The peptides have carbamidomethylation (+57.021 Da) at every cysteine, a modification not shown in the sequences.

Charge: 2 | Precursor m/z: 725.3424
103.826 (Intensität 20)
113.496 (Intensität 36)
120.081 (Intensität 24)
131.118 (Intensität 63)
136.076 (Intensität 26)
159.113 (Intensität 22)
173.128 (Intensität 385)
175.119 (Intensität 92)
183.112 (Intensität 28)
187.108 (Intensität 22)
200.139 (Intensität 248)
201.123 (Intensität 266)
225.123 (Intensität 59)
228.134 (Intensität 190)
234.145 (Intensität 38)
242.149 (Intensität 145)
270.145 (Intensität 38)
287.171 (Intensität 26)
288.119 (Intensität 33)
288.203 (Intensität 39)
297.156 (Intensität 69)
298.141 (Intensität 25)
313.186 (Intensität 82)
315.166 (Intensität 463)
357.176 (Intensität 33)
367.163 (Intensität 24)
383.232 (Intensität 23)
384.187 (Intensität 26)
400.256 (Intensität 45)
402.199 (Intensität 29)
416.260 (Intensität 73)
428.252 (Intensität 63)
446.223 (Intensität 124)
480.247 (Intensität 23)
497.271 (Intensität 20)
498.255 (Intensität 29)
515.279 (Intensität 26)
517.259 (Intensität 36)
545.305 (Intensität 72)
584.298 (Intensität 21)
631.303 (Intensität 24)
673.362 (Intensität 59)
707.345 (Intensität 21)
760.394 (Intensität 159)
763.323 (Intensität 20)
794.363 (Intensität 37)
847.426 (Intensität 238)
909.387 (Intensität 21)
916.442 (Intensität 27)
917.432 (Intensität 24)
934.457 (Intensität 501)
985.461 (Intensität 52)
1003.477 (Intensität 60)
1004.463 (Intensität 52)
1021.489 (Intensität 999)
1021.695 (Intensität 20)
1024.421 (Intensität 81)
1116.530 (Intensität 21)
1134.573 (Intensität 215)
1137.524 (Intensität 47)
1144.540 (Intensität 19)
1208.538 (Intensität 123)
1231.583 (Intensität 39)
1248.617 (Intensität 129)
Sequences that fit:
#1 IQAIDDYNAPDSK (90%)
Modifications: none
Mass error: -5.6 ppm
Matched intensity: 14%
Bonds covered: 9 of 12
Measured neutral mass: 1448.670 Da
Stretches of unproven order: I1-Q2, P10-D11, S12-K13
Interpreted peaks: b2 = 242.149, y4 = 446.223, y11 = 1208.538, b3 = 313.186, y9 = 1024.421, b2-NH3 = 225.123, b9 = 1004.463, y2 = 234.145, y7 = 794.363, y5 = 517.259, Y immonium = 136.076, y6 = 631.303, y8 = 909.387

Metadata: enzyme=trypsin. Dissociation method: HCD.